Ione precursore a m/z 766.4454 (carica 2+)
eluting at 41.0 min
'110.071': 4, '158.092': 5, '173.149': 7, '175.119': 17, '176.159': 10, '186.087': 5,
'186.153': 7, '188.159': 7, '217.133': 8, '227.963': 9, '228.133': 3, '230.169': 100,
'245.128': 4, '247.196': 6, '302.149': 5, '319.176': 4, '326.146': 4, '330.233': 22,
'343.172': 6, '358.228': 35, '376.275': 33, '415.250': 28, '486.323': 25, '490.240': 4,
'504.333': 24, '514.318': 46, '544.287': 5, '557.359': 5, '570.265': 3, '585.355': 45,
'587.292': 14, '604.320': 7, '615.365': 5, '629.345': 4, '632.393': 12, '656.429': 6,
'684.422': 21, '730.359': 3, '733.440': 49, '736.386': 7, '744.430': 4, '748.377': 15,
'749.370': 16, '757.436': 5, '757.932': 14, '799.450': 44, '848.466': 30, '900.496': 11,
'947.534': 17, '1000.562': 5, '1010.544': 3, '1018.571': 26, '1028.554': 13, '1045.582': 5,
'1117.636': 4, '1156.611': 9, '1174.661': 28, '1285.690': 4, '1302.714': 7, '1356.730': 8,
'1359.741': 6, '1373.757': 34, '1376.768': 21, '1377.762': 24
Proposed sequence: (tmt)-QGVAVDTQQK(tmt)
Estimated confidence: 99%
Intensity explained: 69%
Backbone bonds with an ion: 9 of 9
Taxon: Drosophila melanogaster
Fragment matches:
m/z 376.28: y1
m/z 504.33: y2
m/z 632.39: y3
m/z 733.44: y4
m/z 848.47: y5
m/z 947.53: y6
m/z 1018.57: y7
m/z 1117.64: y8
m/z 1174.66: y9
m/z 358.23: b1
m/z 415.25: b2
m/z 514.32: b3
m/z 585.36: b4
m/z 684.42: b5
m/z 799.45: b6
m/z 900.50: b7
m/z 1028.55: b8
m/z 1156.61: b9
m/z 615.37: y3-NH3
m/z 1000.56: y7-H2O
m/z 1010.54: b8-H2O
m/z 330.23: a1
m/z 486.32: a3
m/z 557.36: a4
m/z 656.43: a5
m/z 757.44: precursor-H2O^2
m/z 757.93: precursor-NH3^2
m/z 228.13: internal-GVA
m/z 230.17: tag ion

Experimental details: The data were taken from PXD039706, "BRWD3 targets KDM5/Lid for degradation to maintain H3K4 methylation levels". Sample organism: Drosophila melanogaster. The sample: material: embryos; time: 18-24 h after egg laying; extract: anti-HA immunoprecipitation; mixed conditions: BRWD3-HA IP and Oregon-R control IP, 3 replicates each. The proteins had been digested by trypsin. Setup: Orbitrap Fusion, HCD.